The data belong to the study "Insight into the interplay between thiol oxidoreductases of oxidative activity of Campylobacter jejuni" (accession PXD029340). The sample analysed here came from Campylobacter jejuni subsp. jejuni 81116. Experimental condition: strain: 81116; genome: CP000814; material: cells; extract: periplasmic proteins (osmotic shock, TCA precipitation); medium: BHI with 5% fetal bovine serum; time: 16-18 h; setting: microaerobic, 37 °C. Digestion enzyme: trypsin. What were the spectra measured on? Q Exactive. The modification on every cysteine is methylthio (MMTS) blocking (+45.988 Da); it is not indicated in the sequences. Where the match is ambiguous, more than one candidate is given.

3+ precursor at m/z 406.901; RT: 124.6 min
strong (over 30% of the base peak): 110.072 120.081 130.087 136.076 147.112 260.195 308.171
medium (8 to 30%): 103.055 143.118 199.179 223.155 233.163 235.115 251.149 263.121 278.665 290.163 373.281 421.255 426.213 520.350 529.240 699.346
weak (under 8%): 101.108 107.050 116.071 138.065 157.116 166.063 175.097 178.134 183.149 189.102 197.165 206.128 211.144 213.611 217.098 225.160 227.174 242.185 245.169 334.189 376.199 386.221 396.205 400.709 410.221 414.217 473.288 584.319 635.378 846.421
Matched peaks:
147.112	y1 +K
260.195	y2 +L
373.281	y3 +L
520.350	y4 +F
635.378	y5 +D
308.171	b3 +GIH
421.255	b4 +L
584.319	b5 +Y
699.346	b6 +D
846.421	b7 +F
130.087	y1-NH3
242.185	y2-H2O
290.163	b3-H2O
143.118	a2
199.179	internal LL-CO
223.155	internal IH-CO
227.174	internal LL
251.149	internal IH
414.217	internal HLY
529.240	internal HLYD
101.108	imm(K)
110.072	imm(H)
120.081	imm(F)
136.076	imm(Y)
Peptide: GIHLYDFLLK
Estimated confidence: 99%
Modified residues: none | Calculated monoisotopic mass: 1217.6808 Da | Precursor neutral mass: 1217.681 Da